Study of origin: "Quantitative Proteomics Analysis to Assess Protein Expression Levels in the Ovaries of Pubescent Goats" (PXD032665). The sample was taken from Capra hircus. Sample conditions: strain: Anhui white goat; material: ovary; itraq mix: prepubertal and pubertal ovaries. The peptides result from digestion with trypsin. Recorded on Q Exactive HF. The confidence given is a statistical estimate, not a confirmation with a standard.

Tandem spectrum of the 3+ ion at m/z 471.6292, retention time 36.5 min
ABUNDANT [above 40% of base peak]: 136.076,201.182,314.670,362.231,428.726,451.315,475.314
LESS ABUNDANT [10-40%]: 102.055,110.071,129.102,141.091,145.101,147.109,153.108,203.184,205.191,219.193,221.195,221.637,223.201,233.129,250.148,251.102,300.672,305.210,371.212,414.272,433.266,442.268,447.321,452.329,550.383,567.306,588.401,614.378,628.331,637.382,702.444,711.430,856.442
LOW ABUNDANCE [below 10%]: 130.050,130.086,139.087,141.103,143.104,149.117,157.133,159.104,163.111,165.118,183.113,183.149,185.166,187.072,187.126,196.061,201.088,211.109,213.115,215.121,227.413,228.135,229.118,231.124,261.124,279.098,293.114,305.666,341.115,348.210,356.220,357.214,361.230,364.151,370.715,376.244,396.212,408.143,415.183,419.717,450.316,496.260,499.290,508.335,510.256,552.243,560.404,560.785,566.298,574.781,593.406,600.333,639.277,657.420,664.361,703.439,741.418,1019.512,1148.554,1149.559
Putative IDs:
#1 [iTRAQ8plex]-GILNPYK[iTRAQ8plex]	near certain
PTMs: an iTRAQ 8-plex tag on the N-terminus and an iTRAQ 8-plex tag on K7; Chemical formula: C52[13C]14H109N15[15N]2O16; Explained intensity: 31%; Bond coverage: 6 of 6; Neutral mass: 1411.866 Da; Residues whose order the peaks leave open: none
Matched peaks:
imm Y: 136.08
whole tag: 305.21
y(3)²⁺: 356.22
b(1): 362.23
a(2): 447.32
y(1): 451.32
b(2): 475.31
a(3): 560.40
b(3): 588.40
y(2): 614.38
b(4): 702.44
y(3): 711.43